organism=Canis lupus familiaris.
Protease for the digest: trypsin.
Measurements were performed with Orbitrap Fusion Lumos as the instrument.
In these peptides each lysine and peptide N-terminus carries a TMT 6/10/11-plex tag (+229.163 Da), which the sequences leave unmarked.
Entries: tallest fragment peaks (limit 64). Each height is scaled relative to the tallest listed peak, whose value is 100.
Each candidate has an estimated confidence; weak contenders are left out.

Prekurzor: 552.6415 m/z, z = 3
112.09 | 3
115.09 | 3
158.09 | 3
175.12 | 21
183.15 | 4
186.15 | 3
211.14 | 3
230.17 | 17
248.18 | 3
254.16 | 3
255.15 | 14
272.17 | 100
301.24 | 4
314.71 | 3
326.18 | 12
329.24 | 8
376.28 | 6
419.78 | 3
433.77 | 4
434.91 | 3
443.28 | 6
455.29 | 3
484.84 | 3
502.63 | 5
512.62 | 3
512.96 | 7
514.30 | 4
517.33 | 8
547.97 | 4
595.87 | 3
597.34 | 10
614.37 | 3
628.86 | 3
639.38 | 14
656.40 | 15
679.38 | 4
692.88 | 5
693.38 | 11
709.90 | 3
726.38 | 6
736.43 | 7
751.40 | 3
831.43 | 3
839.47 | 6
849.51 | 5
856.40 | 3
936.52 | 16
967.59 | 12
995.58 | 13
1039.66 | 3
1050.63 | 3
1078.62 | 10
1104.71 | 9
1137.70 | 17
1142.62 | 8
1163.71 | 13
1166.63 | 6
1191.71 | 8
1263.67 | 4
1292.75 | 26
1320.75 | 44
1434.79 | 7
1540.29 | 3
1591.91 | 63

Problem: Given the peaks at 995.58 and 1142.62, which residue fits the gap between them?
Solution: Gap 147.04: methionine (M) with oxidation, residue mass 147.04.

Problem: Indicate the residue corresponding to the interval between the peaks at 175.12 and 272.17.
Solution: Here the gap is 97.05, a match for proline (P) with its residue mass of 97.05.

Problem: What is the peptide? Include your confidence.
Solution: VNGRPLEM[Oxidation]IEPR
Match confidence: 99%

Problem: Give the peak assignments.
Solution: 175.12 (y1), 272.17 (y2), 514.30 (y4), 329.24 (b1), 443.28 (b2), 656.40 (b4), 433.77 (b6++), 995.58 (b7), 1142.62 (b8), 692.88 (b10++), 158.09 (y1-NH3), 254.16 (y2-H2O), 255.15 (y2-NH3), 597.34 (y5-CH4SO), 726.38 (y6-CH4SO), 839.47 (y7-CH4SO), 936.52 (y8-CH4SO), 1263.67 (y11-CH4SO), 639.38 (b4-NH3), 736.43 (b5-NH3), 849.51 (b6-NH3), 1078.62 (b8-CH4SO), 1191.71 (b9-CH4SO), 1320.75 (b10-CH4SO), 301.24 (a1), 967.59 (a7), 112.09 (immonium R-NH3), 230.17 (tag ion)

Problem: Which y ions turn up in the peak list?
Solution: y1, y2 and y4.

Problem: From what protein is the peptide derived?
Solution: Small ribosomal subunit protein uS9 (RPS16, A0A8C0SJ93), residues 34 to 45.

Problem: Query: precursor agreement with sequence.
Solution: The expected m/z is 552.6415, making the error -0.1 ppm.

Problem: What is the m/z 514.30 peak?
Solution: The ion y4 accounts for m/z 514.30: the last 4 residues (IEPR), charge 1+.